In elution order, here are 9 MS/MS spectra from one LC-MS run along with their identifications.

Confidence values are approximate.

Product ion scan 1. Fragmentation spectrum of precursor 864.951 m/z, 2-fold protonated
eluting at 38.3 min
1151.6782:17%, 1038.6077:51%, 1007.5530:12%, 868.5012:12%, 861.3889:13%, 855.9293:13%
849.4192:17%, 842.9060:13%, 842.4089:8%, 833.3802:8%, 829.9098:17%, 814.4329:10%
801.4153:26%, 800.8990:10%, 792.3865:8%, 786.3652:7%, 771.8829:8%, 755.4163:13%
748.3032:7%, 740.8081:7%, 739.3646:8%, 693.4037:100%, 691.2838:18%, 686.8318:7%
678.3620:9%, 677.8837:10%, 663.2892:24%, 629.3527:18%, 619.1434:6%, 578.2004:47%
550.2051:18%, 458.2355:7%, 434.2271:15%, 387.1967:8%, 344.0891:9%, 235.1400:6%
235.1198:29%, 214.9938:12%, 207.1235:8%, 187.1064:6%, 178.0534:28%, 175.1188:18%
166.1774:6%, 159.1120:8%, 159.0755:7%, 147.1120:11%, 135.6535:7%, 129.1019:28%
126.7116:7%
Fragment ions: 129.1019: y1-H2O; 147.1120: y1; 159.0755: int(GT); 207.1235: int(PH-CO); 235.1198: int(PH); 344.0891: b2; 434.2271: y4; 550.2051: a4; 578.2004: b4; 663.2892: a5; 691.2838: b5; 693.4037: y12 2+; 748.3032: b6; 755.4163: y6; 855.9293: precursor-H2O 2+; 861.3889: b7; 868.5012: y7; 1038.6077: y9; 1151.6782: y10
Proposed peptide: C[+125.0477]DPHIGLLHR[+28.0313]GTEK
Confidence: 85%
Chemical formula: C75H121N23O22S; Calculated mass: 1727.8777 Da; Matched intensity: 57%; Cleavages seen: 8 of 13

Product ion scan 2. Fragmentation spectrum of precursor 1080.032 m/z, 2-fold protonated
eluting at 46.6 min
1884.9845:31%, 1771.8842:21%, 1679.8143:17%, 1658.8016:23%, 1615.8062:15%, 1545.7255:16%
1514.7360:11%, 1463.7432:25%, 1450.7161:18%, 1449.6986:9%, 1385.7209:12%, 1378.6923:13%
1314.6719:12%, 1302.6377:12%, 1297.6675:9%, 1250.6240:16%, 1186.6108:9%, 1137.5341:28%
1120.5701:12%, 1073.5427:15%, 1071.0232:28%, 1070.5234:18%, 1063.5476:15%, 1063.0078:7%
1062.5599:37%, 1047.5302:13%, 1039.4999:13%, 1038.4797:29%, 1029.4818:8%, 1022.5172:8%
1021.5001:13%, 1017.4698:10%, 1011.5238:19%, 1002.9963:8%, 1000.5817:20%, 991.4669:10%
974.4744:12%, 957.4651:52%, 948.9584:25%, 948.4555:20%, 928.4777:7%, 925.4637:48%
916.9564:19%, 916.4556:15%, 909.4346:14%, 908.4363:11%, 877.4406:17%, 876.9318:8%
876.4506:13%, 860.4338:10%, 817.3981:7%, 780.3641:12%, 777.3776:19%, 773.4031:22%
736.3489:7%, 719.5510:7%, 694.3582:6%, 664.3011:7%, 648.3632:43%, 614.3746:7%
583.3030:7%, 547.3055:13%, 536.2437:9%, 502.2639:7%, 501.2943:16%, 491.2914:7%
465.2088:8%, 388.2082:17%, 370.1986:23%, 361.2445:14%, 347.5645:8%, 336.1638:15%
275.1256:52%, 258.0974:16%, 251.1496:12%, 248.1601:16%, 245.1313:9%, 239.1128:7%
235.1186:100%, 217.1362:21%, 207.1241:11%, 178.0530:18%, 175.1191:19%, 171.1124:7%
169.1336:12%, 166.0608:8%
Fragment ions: 217.1362: a2; 245.1313: b2; 248.1601: y2; 336.1638: int(PHT); 361.2445: y3; 465.2088: int(PHTE); 502.2639: b9-H2O 2+; 536.2437: int(PHTEA); 547.3055: y5; 648.3632: y6; 664.3011: int(PHTEAQ); 780.3641: b7; 860.4338: y8-CH4SO; 908.4363: b8; 909.4346: b8 13C; 925.4637: y17-CH4SO 2+; 948.4555: y17-H2O 2+; 948.9584: y17-NH3 2+; 957.4651: y17 2+; 974.4744: y9-CH4SO; 1021.5001: b9; 1038.4797: y9; 1047.5302: precursor-CH4SO 2+; 1070.5234: precursor-H2O 2+; 1071.0232: precursor-NH3 2+; 1073.5427: y10-CH4SO; 1120.5701: b10; 1137.5341: y10; 1250.6240: y11; 1378.6923: y12; 1385.7209: y13-CH4SO; 1449.6986: y13; 1615.8062: y15-CH4SO; 1679.8143: y15
Proposed peptide: IMPHTEAQIVNM[+15.9949]ETGELTK as its M+1 isotope
Confidence: 99%
Chemical formula: C91H152N24O32S2; Calculated mass: 2157.0446 Da; Matched intensity: 42%; Cleavages seen: 11 of 18

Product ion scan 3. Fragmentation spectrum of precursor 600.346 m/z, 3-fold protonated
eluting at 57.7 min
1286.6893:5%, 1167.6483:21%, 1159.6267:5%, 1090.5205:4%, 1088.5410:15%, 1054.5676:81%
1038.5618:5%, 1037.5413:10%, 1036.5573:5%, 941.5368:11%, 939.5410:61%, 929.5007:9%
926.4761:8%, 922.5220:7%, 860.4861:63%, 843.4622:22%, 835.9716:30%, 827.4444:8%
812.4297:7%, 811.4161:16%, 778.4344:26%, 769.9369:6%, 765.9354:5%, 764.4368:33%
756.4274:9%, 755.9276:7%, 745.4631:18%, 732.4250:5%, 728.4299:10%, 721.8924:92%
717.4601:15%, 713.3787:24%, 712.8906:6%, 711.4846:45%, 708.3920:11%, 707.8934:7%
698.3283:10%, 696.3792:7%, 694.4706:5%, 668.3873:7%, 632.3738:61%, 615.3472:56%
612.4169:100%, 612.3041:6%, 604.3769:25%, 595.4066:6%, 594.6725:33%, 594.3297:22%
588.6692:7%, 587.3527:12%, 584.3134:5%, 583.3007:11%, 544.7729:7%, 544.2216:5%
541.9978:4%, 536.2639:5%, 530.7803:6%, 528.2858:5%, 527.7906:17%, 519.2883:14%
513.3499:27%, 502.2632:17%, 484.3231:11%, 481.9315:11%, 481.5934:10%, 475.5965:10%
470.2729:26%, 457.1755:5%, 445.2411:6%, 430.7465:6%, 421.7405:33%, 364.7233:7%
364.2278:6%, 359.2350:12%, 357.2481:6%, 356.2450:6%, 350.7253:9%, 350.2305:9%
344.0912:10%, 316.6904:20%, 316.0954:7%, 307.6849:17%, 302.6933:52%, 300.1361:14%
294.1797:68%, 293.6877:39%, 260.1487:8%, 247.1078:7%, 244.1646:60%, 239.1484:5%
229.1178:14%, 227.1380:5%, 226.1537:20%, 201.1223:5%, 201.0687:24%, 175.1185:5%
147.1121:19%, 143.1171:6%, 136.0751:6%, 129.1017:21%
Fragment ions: 129.1017: y1-H2O; 136.0751: imm(Y); 147.1121: y1; 201.1223: int(ID-CO); 226.1537: y2-H2O; 227.1380: y2-NH3; 229.1178: int(ID); 244.1646: y2; 260.1487: b4 2+; 307.6849: b5-H2O 2+; 316.0954: int(DC[+125.0477]-CO); 316.6904: b5 2+; 344.0912: int(DC[+125.0477]); 356.2450: y6 2+; 357.2481: y3; 364.2278: b6-H2O 2+; 364.7233: b6-NH3 2+; 421.7405: b7-H2O 2+; 430.7465: b7 2+; 445.2411: b3-NH3; 457.1755: int(IDC[+125.0477]); 470.2729: y7 2+; 502.2632: b4-NH3; 513.3499: y4; 519.2883: b4; 527.7906: y8 2+; 536.2639: b8-NH3 2+; 544.7729: b8 2+; 583.3007: int(C[+125.0477]VVR); 594.6725: precursor-NH3 3+; 604.3769: a5; 612.4169: y5; 615.3472: b5-NH3; 632.3738: b5; 711.4846: y6; 712.8906: b11-H2O 2+; 713.3787: b11-NH3 2+; 717.4601: a6; 721.8924: b11 2+; 728.4299: b6-NH3; 745.4631: b6; 778.4344: b12 2+; 843.4622: b7-NH3; 860.4861: b7; 922.5220: y7-NH3; 939.5410: y7; 1036.5573: y8-H2O; 1037.5413: y8-NH3; 1054.5676: y8; 1088.5410: b8; 1167.6483: y9
Proposed peptide: QYK[+42.0470]GIIDC[+125.0477]VVRIPK
Confidence: 85%
Chemical formula: C83H139N21O21S; Calculated mass: 1798.0175 Da; Matched intensity: 67%; Cleavages seen: 10 of 13

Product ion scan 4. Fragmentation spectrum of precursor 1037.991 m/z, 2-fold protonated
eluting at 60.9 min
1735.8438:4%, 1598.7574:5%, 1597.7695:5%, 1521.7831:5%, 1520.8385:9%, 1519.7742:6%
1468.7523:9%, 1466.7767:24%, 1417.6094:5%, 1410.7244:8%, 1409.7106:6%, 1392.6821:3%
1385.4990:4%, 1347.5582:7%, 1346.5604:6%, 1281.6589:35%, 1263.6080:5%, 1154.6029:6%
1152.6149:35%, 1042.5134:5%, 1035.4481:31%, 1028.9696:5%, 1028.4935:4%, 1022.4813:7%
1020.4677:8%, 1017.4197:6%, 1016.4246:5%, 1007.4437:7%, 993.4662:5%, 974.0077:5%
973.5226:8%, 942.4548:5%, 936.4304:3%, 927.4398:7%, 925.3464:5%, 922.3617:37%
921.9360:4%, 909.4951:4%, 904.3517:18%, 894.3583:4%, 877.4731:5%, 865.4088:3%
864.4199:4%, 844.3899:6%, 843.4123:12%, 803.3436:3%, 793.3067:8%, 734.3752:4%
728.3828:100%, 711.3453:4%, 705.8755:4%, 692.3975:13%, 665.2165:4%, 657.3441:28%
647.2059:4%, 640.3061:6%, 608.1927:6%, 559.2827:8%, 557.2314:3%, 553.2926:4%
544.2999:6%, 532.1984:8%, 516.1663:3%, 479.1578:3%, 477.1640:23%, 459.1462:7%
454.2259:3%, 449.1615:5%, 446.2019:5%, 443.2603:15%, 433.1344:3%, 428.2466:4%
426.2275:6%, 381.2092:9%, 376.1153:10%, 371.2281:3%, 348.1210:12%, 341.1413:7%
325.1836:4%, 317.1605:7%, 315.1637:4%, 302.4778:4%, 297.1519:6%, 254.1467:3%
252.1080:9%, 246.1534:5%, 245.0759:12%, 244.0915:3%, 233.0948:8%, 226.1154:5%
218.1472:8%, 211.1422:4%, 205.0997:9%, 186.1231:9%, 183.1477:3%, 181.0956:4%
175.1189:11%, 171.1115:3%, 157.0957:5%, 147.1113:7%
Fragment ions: 175.1189: y1; 183.1477: int(IP-CO); 186.1231: int(GK); 205.0997: a2; 211.1422: int(IP); 233.0948: b2; 245.0759: int(DE); 246.1534: y2; 315.1637: int(GKE); 348.1210: b3; 371.2281: int(KEI); 376.1153: int(MDE); 428.2466: int(GKEI); 433.1344: int(DEMG); 477.1640: b4; 657.3441: y5; 665.2165: b6; 728.3828: y6; 843.4123: y7; 904.3517: b8-H2O; 922.3617: b8; 1028.4935: precursor-H2O 2+; 1028.9696: precursor-NH3 2+; 1035.4481: b9; 1152.6149: y10; 1281.6589: y11; 1466.7767: y13
Proposed peptide: TMDEMGKEIPVDAPWQAR as its M+1 isotope
Confidence: 99%
Chemical formula: C89H140N24O29S2; Calculated mass: 2072.9659 Da; Matched intensity: 53%; Cleavages seen: 13 of 17; Protein match: Amine oxidase [flavin-containing] A (Maoa, P21396); Taxon: Rattus norvegicus

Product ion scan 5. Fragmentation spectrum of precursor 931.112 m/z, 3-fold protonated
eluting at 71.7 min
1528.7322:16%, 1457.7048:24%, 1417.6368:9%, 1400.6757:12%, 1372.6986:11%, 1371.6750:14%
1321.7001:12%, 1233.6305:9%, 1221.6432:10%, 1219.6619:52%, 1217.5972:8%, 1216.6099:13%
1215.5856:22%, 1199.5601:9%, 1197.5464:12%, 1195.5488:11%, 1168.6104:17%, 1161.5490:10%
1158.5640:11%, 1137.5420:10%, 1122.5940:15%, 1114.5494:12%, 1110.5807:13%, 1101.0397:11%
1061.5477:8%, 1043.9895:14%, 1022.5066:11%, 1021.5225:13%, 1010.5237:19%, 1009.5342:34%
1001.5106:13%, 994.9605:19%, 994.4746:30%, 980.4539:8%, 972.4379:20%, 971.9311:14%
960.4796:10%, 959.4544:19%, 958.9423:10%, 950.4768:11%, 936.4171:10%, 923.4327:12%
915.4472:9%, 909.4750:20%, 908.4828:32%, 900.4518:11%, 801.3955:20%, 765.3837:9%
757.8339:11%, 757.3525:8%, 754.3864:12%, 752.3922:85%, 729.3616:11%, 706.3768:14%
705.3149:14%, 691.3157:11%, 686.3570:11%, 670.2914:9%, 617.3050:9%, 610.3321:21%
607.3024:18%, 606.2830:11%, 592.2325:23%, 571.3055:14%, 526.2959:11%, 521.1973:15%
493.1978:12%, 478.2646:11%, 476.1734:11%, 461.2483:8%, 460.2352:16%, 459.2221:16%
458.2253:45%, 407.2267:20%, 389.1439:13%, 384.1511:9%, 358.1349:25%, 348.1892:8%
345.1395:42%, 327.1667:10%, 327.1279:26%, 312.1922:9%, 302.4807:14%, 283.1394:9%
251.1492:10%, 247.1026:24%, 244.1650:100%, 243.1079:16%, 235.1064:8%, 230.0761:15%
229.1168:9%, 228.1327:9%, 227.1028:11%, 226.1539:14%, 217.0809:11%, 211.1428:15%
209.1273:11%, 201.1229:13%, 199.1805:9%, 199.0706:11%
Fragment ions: 226.1539: y2-H2O; 230.0761: b3; 244.1650: y2; 358.1349: b4; 407.2267: y3; 478.2646: y4; 521.1973: b5; 592.2325: b6; 607.3024: y5; 705.3149: b7; 706.3768: y6
Proposed peptide: DGGQYALVAAC[+125.0477]AAGGQGHAM[+15.9949]IVEAYPK as its M+2 isotope
Confidence: 85%
Chemical formula: C121H185N33O39S2; Calculated mass: 2788.2949 Da; Matched intensity: 17%; Cleavages seen: 10 of 26; Protein match: Trifunctional enzyme subunit beta, mitochondrial (Hadhb, Q60587); Taxon: Rattus norvegicus

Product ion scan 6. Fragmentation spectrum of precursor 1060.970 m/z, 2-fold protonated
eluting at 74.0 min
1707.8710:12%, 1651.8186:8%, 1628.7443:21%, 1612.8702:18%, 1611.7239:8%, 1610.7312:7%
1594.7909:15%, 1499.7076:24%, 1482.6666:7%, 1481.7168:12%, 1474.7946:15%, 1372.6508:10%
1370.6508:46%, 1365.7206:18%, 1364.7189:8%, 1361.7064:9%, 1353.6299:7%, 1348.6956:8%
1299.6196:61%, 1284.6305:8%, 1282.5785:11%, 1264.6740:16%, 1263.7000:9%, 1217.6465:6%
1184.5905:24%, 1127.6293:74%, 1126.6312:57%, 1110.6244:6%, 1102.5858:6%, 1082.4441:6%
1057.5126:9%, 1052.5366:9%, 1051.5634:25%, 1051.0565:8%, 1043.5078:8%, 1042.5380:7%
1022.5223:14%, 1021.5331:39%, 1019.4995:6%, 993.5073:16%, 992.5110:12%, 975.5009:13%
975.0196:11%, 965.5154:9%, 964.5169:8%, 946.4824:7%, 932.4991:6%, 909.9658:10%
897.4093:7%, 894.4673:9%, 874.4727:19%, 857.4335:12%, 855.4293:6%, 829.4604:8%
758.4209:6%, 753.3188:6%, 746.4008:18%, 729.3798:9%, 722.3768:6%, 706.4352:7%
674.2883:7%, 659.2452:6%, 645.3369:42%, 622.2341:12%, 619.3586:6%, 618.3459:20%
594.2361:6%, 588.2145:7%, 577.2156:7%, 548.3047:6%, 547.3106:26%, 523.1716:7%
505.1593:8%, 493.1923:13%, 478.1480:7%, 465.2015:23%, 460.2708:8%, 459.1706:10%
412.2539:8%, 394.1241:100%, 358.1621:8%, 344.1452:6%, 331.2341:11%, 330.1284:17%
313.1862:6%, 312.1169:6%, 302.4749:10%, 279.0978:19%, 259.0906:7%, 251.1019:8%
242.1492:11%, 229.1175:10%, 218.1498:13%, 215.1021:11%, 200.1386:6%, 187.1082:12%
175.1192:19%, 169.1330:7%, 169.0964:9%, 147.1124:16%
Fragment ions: 147.1124: y1; 187.1082: int(DV-CO); 200.1386: y2-H2O; 215.1021: int(DV); 218.1498: y2; 229.1175: int(VE); 251.1019: a2; 259.0906: int(EE); 279.0978: b2; 330.1284: int(DDV); 331.2341: y3; 344.1452: int(DVE); 358.1621: int(VEE); 394.1241: b3; 459.1706: int(DDVE); 460.2708: y4; 465.2015: a4; 493.1923: b4; 547.3106: y5; 594.2361: a5; 618.3459: y6; 622.2341: b5; 729.3798: y7-NH3; 746.4008: y7; 857.4335: y8-NH3; 874.4727: y8; 1021.5331: y9; 1184.5905: y10; 1299.6196: y11; 1353.6299: y12-NH3; 1370.6508: y12; 1482.6666: y13-NH3; 1499.7076: y13; 1610.7312: y14-H2O; 1611.7239: y14-NH3; 1628.7443: y14
Proposed peptide: YDDVEEAN[+0.9840]YFQQASELAK
Confidence: 99%
Chemical formula: C93H133N21O36; Calculated mass: 2119.9222 Da; Matched intensity: 47%; Cleavages seen: 16 of 17; Protein match: NADH-ubiquinone oxidoreductase 75 kDa subunit, mitochondrial (Ndufs1, Q66HF1); Taxon: Rattus norvegicus

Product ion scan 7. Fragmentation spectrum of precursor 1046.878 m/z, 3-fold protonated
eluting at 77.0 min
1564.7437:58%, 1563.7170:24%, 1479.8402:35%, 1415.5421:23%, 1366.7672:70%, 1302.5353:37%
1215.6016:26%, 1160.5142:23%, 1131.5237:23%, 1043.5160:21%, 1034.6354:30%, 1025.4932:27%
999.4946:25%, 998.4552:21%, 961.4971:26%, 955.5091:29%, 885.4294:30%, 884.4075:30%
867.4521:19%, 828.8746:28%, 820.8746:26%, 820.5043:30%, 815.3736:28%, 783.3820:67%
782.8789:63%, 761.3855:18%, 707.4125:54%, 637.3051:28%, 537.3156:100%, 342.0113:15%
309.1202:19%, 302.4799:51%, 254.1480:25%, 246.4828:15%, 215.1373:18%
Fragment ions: 537.3156: y5; 707.4125: y7; 820.5043: y8; 828.8746: b14 2+; 885.4294: b15 2+; 1034.6354: y10; 1366.7672: y13; 1415.5421: b12; 1479.8402: y14
Proposed peptide: VC[+125.0477]QGEREMAGDNKLLGQFTLIGIPPAPR as its M+3 isotope
Confidence: 90%
Chemical formula: C137H223N39O41S2; Calculated mass: 3134.6005 Da; Matched intensity: 34%; Cleavages seen: 7 of 27; Protein match: Stress-70 protein, mitochondrial (Hspa9, P48721); Taxon: Rattus norvegicus

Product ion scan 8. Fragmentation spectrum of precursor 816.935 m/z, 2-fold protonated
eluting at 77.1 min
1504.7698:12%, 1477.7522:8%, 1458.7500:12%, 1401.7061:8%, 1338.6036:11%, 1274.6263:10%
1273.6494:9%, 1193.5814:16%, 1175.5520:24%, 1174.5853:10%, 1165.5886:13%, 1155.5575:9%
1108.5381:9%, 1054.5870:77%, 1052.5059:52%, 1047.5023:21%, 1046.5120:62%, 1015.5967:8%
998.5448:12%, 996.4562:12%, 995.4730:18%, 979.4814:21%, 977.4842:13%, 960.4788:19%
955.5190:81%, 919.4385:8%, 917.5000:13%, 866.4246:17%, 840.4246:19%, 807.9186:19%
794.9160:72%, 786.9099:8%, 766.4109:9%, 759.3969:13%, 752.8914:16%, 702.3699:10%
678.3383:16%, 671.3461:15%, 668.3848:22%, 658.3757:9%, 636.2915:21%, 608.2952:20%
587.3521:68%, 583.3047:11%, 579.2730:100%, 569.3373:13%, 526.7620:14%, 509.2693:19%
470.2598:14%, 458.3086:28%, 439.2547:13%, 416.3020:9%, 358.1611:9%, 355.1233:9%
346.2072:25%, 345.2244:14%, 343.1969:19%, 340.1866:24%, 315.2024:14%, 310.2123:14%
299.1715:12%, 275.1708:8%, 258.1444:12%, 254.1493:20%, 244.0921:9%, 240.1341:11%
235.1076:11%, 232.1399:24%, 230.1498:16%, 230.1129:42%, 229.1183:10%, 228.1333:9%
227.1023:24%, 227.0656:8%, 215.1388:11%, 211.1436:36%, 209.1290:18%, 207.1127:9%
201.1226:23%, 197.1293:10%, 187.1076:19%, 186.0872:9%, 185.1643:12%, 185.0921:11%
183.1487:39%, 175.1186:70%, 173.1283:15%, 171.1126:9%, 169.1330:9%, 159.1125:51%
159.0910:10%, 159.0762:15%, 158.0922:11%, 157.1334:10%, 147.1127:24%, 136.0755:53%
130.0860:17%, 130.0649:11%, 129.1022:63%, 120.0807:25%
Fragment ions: 158.0922: y1-NH3; 159.0762: b2; 175.1186: y1; 230.1129: b3; 232.1399: y2; 254.1493: int(PVG); 315.2024: a4; 343.1969: b4; 345.2244: y3; 358.1611: int(DEL); 458.3086: y4; 569.3373: y5-H2O; 579.2730: b6; 587.3521: y5; 678.3383: b7; 702.3699: y6; 759.3969: y7; 766.4109: y15 2+; 807.9186: precursor-H2O 2+; 955.5190: y9; 1046.5120: b11; 1054.5870: y10; 1175.5520: b12; 1458.7500: b15
Proposed peptide: TGAIVDVPVGDELLGR with a sodium ion in place of a proton (+21.982 Da); the site is not settled
Confidence: 90%

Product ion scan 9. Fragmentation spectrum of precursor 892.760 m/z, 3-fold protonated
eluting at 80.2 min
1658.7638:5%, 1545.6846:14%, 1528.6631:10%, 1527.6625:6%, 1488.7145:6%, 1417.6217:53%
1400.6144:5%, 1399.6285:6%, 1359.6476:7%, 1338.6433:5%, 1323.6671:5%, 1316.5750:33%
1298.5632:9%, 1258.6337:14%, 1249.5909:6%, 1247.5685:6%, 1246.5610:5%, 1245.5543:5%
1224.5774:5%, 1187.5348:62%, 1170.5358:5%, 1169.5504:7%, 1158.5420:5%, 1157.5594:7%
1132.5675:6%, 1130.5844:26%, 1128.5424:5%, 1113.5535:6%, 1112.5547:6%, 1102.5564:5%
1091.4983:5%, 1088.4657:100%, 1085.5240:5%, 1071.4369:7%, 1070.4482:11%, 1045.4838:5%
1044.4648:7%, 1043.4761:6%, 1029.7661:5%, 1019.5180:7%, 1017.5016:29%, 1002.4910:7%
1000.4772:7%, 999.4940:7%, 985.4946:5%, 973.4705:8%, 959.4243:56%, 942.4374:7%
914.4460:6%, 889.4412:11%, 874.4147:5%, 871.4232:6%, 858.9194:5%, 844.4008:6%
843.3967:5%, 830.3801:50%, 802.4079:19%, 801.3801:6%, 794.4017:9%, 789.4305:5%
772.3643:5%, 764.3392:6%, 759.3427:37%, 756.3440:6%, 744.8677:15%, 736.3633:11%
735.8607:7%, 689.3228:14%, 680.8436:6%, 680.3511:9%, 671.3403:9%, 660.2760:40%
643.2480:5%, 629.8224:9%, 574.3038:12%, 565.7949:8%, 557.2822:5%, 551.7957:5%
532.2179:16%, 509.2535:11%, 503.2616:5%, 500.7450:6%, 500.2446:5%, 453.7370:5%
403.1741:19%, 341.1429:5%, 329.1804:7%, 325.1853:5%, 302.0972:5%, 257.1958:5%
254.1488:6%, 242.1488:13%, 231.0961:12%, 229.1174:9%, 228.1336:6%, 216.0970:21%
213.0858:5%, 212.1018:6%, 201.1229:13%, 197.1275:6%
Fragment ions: 201.1229: int(LS); 213.0858: int(TE-H2O); 216.0970: int(SQ); 228.1336: int(VQ); 229.1174: int(DL); 231.0961: int(TE); 242.1488: int(QL); 257.1958: b2; 302.0972: int(DAD); 329.1804: int(LSQ); 403.1741: y2; 500.2446: b9-H2O 2+; 500.7450: b9-NH3 2+; 503.2616: b4; 509.2535: b9 2+; 532.2179: y3; 565.7949: b10 2+; 574.3038: b5; 629.8224: b11 2+; 643.2480: y4-NH3; 660.2760: y4; 671.3403: b12-H2O 2+; 680.3511: b12 2+; 689.3228: b6; 735.8607: b13-H2O 2+; 736.3633: b13-NH3 2+; 744.8677: b13 2+; 759.3427: y5; 764.3392: y12-H2O 2+; 794.4017: b14 2+; 802.4079: b7; 830.3801: y6; 858.9194: b15 2+; 871.4232: b8-H2O; 889.4412: b8; 914.4460: b16-H2O 2+; 959.4243: y7; 999.4940: b9-H2O; 1000.4772: b9-NH3; 1017.5016: b9; 1070.4482: y8-H2O; 1071.4369: y8-NH3; 1088.4657: y8; 1113.5535: b10-NH3; 1128.5424: b20-NH3 2+; 1130.5844: b10; 1187.5348: y9; 1258.6337: b11; 1298.5632: y10-H2O; 1316.5750: y10; 1399.6285: y11-H2O; 1417.6217: y11; 1488.7145: b13; 1527.6625: y12-H2O; 1528.6631: y12-NH3; 1545.6846: y12; 1658.7638: y13
Proposed peptide: KKMDADLSQLQTEVEEAVQEC[+125.0477]R as its M+1 isotope
Confidence: 99%
Chemical formula: C110H183N31O42S2; Calculated mass: 2674.2578 Da; Matched intensity: 79%; Cleavages seen: 18 of 21

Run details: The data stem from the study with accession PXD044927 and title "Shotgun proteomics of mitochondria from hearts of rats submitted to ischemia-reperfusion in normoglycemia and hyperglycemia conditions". Sample organism: Rattus norvegicus. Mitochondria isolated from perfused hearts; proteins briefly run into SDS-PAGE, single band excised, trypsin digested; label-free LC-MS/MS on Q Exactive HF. Experimental condition: material: cardiac mitochondria; treatment: ex vivo ischemia-reperfusion; medium: hyperglycemic Krebs-Henseleit buffer. Peptides were generated by digestion with trypsin. Spectra were acquired on Q Exactive HF.